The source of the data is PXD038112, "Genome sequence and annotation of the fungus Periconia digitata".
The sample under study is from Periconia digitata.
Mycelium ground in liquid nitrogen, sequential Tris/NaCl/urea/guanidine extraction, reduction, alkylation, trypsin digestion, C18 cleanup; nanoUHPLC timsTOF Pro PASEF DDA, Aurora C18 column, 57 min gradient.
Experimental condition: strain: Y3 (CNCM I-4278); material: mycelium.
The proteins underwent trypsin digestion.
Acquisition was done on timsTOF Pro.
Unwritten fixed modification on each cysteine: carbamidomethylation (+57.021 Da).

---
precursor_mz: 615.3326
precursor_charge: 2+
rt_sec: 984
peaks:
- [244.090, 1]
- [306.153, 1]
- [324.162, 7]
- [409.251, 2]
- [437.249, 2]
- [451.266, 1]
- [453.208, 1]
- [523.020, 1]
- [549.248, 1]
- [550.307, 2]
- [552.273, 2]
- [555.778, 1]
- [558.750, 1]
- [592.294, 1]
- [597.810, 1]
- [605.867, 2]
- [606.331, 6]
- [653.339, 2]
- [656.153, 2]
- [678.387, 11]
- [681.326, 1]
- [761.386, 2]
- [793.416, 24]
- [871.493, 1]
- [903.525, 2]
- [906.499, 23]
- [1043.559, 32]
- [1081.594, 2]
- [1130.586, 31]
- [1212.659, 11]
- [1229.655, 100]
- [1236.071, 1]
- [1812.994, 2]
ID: VSHLDQVYIR [confident, 99%]
Modifications: none; Molecular formula: C55H88N16O16; Monoisotopic mass: 1228.6564 Da; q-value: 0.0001; From protein: Small nuclear ribonucleoprotein Sm D3 (PDIGIT_LOCUS3214, A0A9W4U878); Position in protein: 107-116
Annotated peaks:
parent 1229.655
y8 1043.559
y9 1130.586
y6 793.416
y7 906.499
y5 678.387
b3 324.162
parent-H2O²⁺ 606.331
a4 409.251
b5 552.273
b4 437.249
b7-H2O 761.386
b3-H2O 306.153
SHLD internal 453.208
DQ internal 244.090
y3 451.266